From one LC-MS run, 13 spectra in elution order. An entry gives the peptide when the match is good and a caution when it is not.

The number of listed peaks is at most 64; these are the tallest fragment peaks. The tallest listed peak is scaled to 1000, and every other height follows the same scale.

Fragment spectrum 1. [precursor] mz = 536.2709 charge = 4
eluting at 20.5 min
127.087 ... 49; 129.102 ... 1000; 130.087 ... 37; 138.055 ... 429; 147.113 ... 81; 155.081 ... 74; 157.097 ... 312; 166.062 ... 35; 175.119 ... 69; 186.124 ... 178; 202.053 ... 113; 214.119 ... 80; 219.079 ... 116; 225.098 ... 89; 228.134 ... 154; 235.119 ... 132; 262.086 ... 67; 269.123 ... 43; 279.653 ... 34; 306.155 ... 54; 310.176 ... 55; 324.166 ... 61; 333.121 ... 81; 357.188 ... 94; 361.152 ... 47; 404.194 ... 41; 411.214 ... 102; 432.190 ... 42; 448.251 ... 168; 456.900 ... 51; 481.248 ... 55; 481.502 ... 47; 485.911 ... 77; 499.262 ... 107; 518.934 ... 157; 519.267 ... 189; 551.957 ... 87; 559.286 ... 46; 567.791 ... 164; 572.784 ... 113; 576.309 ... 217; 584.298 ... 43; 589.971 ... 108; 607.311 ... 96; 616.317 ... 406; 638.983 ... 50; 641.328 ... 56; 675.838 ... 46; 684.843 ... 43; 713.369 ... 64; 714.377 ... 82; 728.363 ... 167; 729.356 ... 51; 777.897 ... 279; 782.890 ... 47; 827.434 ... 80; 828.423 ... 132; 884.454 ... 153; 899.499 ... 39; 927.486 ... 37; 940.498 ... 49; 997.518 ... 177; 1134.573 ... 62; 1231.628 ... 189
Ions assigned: y1+ at 175.119 | y4+ at 448.251 | y5+ at 576.309 | y6+ at 713.369 | y6++ at 357.188 | y9+ at 940.498 | y10+ at 997.518 | y10++ at 499.262 | y11+ at 1134.573 | y11++ at 567.791 | y12+ at 1231.628 | y12++ at 616.317 | y12+++ at 411.214 | y13++ at 684.843 | y13+++ at 456.900 | y14++ at 728.363 | y14+++ at 485.911 | y15++ at 777.897 | y15+++ at 518.934 | y16++ at 827.434 | y16+++ at 551.957 | y17++ at 884.454 | y17+++ at 589.971 | y18+++ at 638.983 | b2+ at 157.097 | b3+ at 228.134 | y5-NH3+ at 559.286 | y5-H2O++ at 279.653 | y12-H2O++ at 607.311 | y13-H2O++ at 675.838 | a2+ at 129.102 | internal-NV-CO at 186.124 | internal-NV at 214.119 | internal-AM[+15.9949] at 219.079 | internal-SH at 225.098 | internal-HP at 235.119 | internal-M[+15.9949]N at 262.086 | internal-VSH-H2O at 306.155 | internal-VSH at 324.166 | internal-AM[+15.9949]N at 333.121 | internal-M[+15.9949]NV at 361.152 | internal-VAM[+15.9949]N at 432.190 | internal-PHGGGL at 519.267
Peptide: GVAM[+15.9949]NVVSHPHGGGLHQSVSR, probability 0.99

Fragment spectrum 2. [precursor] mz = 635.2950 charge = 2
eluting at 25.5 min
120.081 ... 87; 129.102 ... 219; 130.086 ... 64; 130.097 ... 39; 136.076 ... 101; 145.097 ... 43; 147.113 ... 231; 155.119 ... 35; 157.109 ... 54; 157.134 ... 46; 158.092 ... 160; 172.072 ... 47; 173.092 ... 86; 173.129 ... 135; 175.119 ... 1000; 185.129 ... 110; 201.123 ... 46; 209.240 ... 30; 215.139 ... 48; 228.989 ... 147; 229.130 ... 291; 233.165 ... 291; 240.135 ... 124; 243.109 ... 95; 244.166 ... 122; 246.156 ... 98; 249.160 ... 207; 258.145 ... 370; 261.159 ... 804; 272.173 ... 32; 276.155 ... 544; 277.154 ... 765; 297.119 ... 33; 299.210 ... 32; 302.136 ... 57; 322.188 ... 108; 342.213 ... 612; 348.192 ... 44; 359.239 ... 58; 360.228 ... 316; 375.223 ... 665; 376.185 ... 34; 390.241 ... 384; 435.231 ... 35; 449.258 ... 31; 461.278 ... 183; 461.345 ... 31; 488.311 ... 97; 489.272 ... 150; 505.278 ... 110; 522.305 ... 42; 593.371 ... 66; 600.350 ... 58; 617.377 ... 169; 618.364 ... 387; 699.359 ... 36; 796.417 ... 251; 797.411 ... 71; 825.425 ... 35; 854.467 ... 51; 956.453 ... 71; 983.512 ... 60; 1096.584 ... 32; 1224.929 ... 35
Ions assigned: y1+ at 175.119 | y2+ at 272.173 | y6+ at 699.359 | y7+ at 796.417 | y8+ at 956.453 | b2+ at 172.072 | b3+ at 243.109 | y1-H2O+ at 157.109 | y1-NH3+ at 158.092 | b4-NH3+ at 297.119
Peptide: GNAAC[+57.0215]PGC[+57.0215]PIPR, probability 0.65

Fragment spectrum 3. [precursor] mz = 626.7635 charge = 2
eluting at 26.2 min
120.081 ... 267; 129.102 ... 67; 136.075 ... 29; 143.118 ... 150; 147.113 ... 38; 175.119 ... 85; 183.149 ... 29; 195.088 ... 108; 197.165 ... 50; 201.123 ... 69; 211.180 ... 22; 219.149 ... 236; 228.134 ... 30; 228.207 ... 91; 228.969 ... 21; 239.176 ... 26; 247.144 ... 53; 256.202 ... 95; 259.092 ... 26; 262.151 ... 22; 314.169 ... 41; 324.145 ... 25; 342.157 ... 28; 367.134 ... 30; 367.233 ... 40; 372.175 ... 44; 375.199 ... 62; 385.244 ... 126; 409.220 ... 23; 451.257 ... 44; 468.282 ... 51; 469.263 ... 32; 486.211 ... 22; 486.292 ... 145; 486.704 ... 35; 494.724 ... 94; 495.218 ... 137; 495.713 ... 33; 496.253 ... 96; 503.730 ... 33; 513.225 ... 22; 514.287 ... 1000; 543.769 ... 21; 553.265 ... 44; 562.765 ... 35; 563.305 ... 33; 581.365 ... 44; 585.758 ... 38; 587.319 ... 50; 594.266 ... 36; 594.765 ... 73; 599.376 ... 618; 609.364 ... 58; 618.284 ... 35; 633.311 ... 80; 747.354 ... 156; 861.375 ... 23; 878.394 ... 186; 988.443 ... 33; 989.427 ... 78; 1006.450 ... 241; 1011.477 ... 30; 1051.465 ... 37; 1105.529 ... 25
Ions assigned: y1+ at 175.119 | y5+ at 594.266 | b2+ at 195.088 | b3+ at 342.157 | y10-CH4SO+ at 1051.465 | b3-H2O+ at 324.145 | parent-CH4SO++ at 594.765 | imm F at 120.081
Peptide: HGFMGESM[+15.9949]ANR, probability 0.80; else HGFM[+15.9949]GESMANR, probability 0.10
The site of the modification is ambiguous.

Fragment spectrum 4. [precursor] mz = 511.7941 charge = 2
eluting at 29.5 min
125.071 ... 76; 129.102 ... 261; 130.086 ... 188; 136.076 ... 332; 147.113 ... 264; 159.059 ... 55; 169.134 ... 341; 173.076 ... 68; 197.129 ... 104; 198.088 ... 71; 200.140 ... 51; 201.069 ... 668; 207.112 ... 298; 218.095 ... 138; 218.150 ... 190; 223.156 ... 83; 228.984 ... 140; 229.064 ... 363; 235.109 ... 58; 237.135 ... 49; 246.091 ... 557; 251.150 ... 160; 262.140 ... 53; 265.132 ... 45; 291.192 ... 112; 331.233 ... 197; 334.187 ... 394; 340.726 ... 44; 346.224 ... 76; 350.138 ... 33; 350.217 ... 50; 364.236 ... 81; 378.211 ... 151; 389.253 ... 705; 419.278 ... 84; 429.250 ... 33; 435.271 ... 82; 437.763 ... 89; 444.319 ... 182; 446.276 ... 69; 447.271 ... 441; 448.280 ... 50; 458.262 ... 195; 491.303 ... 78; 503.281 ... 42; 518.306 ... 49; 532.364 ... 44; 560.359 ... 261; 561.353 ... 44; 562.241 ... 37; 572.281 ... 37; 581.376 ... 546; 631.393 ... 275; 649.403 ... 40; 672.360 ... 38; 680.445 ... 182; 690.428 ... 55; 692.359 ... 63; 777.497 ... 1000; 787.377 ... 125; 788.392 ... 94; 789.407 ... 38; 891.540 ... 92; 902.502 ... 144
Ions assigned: y1+ at 147.113 | y2+ at 218.150 | y3+ at 331.233 | y4+ at 444.319 | y5+ at 581.376 | y5++ at 291.192 | y6+ at 680.445 | y6++ at 340.726 | y7+ at 777.497 | y7++ at 389.253 | y8+ at 891.540 | y8++ at 446.276 | b2+ at 246.091 | b6+ at 692.359 | y1-H2O+ at 129.102 | y1-NH3+ at 130.086 | y2-H2O+ at 200.140 | y8-NH3++ at 437.763 | b2-NH3+ at 229.064 | b5-NH3+ at 562.241 | a2+ at 218.095 | parent-NH3++ at 503.281 | internal-PV-CO at 169.134 | internal-PV at 197.129 | internal-HI-CO at 223.156 | internal-VH at 237.135 | internal-HI at 251.150 | internal-PVH at 334.187 | internal-VHI at 350.217 | internal-HIL at 364.236 | internal-HILA at 435.271 | internal-PVHI at 447.271 | internal-PVHIL at 560.359 | internal-PVHILA at 631.393
Peptide: MNPVHILAK, probability 0.99

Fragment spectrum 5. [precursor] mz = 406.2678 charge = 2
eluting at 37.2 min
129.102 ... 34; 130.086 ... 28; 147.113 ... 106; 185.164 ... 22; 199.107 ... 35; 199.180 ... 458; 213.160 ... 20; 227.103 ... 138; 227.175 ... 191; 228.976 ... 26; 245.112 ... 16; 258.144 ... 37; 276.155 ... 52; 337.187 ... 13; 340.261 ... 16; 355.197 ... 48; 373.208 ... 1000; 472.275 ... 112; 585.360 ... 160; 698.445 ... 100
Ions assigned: y1+ at 147.113 | y2+ at 276.155 | y3+ at 373.208 | y4+ at 472.275 | y5+ at 585.360 | y6+ at 698.445 | b2+ at 227.175 | b3+ at 340.261 | y1-H2O+ at 129.102 | y1-NH3+ at 130.086 | y2-H2O+ at 258.144 | y3-H2O+ at 355.197 | a2+ at 199.180 | internal-LV-CO at 185.164 | internal-PE-CO at 199.107 | internal-LV at 213.160 | internal-PE at 227.103
Peptide: ILLVPEK, probability 0.95

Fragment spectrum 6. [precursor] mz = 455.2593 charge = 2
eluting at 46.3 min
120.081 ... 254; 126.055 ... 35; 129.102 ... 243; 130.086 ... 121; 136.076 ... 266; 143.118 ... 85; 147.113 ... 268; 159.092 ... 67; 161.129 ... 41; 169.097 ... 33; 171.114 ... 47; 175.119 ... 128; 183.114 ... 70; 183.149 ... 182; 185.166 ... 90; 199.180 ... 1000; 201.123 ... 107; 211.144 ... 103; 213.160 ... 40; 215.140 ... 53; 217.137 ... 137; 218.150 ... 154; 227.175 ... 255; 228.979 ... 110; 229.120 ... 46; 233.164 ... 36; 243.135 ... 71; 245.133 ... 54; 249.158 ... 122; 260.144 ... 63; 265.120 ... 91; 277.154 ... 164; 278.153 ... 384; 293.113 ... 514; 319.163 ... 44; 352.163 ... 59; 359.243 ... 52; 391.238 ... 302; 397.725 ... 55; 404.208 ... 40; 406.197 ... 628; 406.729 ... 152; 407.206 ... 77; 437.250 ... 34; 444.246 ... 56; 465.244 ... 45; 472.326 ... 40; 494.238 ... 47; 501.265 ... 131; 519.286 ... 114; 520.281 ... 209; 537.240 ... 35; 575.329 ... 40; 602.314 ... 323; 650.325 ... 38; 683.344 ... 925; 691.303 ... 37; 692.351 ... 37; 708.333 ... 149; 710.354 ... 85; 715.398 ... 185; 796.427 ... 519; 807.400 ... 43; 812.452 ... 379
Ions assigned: y1+ at 147.113 | y2+ at 278.153 | y3+ at 391.238 | y4+ at 520.281 | y5+ at 683.344 | y6+ at 796.427 | b2+ at 227.175 | b4+ at 519.286 | y1-H2O+ at 129.102 | y1-NH3+ at 130.086 | y2-H2O+ at 260.144 | a2+ at 199.180 | internal-EL-CO at 215.140 | internal-LM-CO at 217.137 | internal-EL at 243.135 | internal-LM at 245.133 | internal-LY-CO at 249.158 | internal-YE-CO at 265.120 | internal-LY at 277.154 | internal-YE at 293.113 | internal-LYE at 406.197 | internal-YELM at 537.240 | imm Y at 136.076
Peptide: ILYELMK, probability 0.99

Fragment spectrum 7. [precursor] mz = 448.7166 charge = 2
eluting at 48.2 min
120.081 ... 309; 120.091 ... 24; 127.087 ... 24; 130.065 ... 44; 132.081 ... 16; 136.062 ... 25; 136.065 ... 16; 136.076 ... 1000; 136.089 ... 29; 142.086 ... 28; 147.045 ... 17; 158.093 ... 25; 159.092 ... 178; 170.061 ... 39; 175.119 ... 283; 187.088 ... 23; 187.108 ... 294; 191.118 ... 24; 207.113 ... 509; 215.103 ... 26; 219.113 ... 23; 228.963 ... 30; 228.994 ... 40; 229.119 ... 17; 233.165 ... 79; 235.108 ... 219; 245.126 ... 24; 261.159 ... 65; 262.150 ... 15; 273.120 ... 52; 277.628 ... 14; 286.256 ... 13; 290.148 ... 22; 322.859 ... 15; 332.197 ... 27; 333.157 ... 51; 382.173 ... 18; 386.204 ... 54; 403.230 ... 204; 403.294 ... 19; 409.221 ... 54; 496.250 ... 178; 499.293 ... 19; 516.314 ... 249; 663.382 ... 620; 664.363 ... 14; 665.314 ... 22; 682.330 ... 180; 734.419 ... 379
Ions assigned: y1+ at 175.119 | y2+ at 262.150 | y3+ at 409.221 | y4+ at 496.250 | y5+ at 682.330 | b2+ at 215.103 | y1-NH3+ at 158.093 | y2-NH3+ at 245.126 | y5-NH3+ at 665.314 | y5-NH3++ at 333.157 | a2+ at 187.108 | imm F at 120.081 | imm W at 159.092
Peptide: DVWSFSR, probability 0.80
Further peaks fit a co-eluting peptide: YAFLLDR, charge 2, m/z 449.24; its peaks: b2+ at 235.108 | y2+ at 290.148 | y3+ at 403.230 | y4+ at 516.314 | y5+ at 663.382 | y6+ at 734.419

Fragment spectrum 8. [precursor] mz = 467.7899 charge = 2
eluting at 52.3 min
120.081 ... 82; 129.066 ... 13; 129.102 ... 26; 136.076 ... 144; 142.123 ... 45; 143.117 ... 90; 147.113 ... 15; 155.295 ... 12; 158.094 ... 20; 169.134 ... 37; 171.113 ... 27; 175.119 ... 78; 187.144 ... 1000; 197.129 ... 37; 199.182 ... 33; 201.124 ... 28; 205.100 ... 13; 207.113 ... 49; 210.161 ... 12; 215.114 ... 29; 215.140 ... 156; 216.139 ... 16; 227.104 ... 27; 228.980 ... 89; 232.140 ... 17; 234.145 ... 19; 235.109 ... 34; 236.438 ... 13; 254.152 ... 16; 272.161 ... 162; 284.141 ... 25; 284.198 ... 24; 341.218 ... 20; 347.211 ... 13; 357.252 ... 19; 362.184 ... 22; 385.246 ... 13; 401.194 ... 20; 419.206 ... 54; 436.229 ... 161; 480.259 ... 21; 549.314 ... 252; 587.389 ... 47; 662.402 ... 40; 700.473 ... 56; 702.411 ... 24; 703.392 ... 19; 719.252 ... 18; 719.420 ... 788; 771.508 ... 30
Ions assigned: none made
Peptide: unassigned
Seems to contain ions of: TIGIIGFGR, charge 2, m/z 467.28; its peaks: y1+ at 175.119 | b2+ at 215.140 | y2+ at 232.140 | b3+ at 272.161 | b4+ at 385.246 | y4+ at 436.229 | y5+ at 549.314 | y6+ at 662.402 | y7+ at 719.420

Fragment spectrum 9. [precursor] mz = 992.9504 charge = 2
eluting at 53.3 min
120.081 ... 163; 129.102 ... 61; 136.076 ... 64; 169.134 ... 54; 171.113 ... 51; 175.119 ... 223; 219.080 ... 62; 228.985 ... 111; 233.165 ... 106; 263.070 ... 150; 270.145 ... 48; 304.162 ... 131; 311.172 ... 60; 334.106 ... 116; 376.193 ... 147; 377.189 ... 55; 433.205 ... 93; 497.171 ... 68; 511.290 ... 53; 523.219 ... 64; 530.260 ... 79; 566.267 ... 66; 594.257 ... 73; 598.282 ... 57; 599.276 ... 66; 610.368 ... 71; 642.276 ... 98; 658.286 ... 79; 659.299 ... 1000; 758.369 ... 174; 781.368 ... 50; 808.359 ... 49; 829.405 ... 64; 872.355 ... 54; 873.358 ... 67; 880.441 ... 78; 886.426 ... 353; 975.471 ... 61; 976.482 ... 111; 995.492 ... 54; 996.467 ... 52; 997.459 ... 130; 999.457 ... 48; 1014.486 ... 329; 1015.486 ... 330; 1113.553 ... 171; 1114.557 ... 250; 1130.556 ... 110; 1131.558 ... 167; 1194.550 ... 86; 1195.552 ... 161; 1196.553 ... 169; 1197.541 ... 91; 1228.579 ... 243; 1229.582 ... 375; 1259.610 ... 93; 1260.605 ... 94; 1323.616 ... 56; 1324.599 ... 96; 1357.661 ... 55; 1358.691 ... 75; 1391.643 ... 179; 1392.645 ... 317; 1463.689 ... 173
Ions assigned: y1+ at 175.119 | y11+ at 1228.579 | y12+ at 1391.643 | b3+ at 376.193 | b4+ at 523.219 | b5+ at 594.257 | b5-CH4SO+ at 530.260 | a2+ at 233.165 | a5+ at 566.267 | imm F at 120.081 | imm Y at 136.076
Peptide: FLDM[+15.9949]AYEVQGAVPEEDR, probability 0.65

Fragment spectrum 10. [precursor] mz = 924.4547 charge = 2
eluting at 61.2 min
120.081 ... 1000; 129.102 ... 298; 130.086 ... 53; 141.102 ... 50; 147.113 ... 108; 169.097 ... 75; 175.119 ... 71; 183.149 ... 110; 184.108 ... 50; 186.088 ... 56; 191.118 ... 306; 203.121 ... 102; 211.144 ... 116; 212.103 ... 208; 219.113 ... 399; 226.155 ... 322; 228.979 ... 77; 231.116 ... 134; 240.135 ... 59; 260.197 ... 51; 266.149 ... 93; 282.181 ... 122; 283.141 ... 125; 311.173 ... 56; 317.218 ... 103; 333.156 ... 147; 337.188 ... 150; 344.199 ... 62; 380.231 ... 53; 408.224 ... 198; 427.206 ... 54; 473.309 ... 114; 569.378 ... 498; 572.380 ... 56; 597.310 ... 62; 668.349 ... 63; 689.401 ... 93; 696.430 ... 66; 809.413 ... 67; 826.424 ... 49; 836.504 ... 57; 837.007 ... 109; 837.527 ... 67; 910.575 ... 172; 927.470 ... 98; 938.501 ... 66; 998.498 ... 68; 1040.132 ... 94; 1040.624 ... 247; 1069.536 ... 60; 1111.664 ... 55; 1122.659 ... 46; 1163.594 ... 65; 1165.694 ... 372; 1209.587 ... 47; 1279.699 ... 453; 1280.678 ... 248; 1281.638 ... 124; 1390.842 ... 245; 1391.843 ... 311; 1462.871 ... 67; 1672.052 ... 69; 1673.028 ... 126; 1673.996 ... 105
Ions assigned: y1+ at 147.113 | y2+ at 260.197 | b2+ at 231.116 | b3+ at 344.199 | y1-H2O+ at 129.102 | y1-NH3+ at 130.086 | a2+ at 203.121 | imm F at 120.081
Peptide: MVIAFLDGDHGGDM[+15.9949]ILK, probability 0.90

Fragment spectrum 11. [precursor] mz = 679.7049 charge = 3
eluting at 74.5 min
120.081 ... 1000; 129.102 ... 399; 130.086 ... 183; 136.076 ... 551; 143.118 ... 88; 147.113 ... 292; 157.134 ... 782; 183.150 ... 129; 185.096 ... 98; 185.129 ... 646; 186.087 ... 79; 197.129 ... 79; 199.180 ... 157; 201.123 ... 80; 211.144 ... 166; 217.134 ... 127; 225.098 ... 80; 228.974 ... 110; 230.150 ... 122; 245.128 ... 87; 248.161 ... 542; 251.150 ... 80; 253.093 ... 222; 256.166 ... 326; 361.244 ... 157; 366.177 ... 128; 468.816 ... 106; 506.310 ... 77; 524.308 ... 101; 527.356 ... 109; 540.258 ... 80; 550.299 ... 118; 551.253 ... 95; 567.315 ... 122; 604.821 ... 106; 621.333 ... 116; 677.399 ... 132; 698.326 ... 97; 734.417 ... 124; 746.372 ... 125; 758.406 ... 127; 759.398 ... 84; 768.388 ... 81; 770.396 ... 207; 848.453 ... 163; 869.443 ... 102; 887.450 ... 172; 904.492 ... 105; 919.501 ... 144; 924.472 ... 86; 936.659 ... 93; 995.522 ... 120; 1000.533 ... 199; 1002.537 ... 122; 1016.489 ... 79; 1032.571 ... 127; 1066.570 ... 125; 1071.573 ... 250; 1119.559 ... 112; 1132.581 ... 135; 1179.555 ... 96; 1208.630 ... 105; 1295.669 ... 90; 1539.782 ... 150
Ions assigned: none made
Peptide: none found

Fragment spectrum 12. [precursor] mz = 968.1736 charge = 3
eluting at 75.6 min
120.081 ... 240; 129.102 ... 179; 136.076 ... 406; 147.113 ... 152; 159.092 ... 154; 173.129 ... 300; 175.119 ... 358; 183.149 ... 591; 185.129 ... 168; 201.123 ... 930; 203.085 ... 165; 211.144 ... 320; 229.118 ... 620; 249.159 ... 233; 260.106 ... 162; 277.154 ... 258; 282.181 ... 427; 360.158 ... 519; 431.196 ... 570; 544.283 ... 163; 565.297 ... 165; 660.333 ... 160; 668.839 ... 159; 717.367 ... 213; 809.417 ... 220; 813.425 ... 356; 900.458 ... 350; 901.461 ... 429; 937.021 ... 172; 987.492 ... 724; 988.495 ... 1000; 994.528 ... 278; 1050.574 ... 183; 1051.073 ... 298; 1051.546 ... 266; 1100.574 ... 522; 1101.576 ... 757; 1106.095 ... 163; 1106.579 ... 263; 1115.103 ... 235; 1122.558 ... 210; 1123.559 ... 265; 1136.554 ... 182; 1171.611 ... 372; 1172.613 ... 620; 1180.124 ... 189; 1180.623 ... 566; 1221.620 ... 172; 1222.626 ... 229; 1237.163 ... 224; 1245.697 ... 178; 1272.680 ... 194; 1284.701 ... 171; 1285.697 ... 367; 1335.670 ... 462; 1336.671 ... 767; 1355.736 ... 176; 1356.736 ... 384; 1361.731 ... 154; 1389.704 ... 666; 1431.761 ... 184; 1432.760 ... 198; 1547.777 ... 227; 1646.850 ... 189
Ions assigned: y1+ at 147.113 | y5+ at 565.297 | y11+ at 1245.697 | y13+ at 1431.761 | y19++ at 1050.574 | y21++ at 1180.124 | b2+ at 229.118 | b3+ at 360.158 | b4+ at 431.196 | b5+ at 544.283 | y1-H2O+ at 129.102 | y10-NH3+ at 1100.574 | y20-NH3++ at 1106.095 | y21-NH3++ at 1171.611 | a2+ at 201.123 | imm Y at 136.076 | y19++ isotope at 1051.073 | y13+ isotope at 1432.760
Peptide: DIMALMQLDLLDVADKEGRPLPYSAK, probability 0.90

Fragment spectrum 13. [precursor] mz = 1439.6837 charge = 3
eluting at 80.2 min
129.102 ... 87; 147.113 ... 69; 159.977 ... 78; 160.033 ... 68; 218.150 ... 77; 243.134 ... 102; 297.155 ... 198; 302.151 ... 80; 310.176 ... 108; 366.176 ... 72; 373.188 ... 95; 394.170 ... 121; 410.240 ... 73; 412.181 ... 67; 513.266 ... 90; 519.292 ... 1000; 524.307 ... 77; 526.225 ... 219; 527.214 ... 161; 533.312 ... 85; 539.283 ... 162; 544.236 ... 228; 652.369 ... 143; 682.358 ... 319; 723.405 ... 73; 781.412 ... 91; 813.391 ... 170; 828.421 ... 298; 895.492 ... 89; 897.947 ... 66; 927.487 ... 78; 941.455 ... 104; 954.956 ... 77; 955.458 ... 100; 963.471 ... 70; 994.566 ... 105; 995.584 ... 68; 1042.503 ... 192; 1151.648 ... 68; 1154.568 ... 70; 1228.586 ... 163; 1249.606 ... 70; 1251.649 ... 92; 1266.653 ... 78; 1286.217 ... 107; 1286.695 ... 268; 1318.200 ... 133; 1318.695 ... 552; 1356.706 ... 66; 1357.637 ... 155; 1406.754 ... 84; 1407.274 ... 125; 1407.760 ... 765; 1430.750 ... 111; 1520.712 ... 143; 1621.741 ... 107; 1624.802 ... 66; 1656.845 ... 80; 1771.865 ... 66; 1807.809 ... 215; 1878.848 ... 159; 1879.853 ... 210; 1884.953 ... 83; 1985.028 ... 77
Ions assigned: y1+ at 147.113 | y2+ at 218.150 | y5+ at 519.292 | y6+ at 682.358 | y7+ at 813.391 | y8+ at 941.455 | y9+ at 1042.503 | y10+ at 1228.586 | y11+ at 1357.637 | y12+ at 1520.712 | y13+ at 1621.741 | y15+ at 1807.809 | y16+ at 1878.848 | b6+ at 544.236 | b13+ at 1266.653 | b18++ at 897.947 | b19++ at 963.471 | y1-H2O+ at 129.102 | b5-NH3+ at 412.181 | b6-H2O+ at 526.225 | b6-NH3+ at 527.214 | b13-NH3+ at 1249.606 | b19-NH3++ at 954.956 | b23-H2O++ at 1154.568 | internal-PGF at 302.151 | internal-PGFA at 373.188 | internal-PATDK at 513.266 | b19-NH3++ isotope at 955.458 | y16+ isotope at 1879.853
Peptide: QGGSVDPATDKPIGTIEQMLESAIAGETYEWTQMYPGFAK, probability 0.90
Further peaks fit a co-eluting peptide: IEPAQLEIVLDM[+15.9949]LEDELRDITIYK, charge 2, m/z 1438.26; its peaks: b2+ at 243.134 | y2+ at 310.176 | y4+ at 524.307 | b5+ at 539.283 | b6+ at 652.369 | b7+ at 781.412

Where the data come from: The protein sample was treated with trypsin for digestion. The peptide ions were fragmented by HCD; the mass spectrometer was Orbitrap Exploris 480.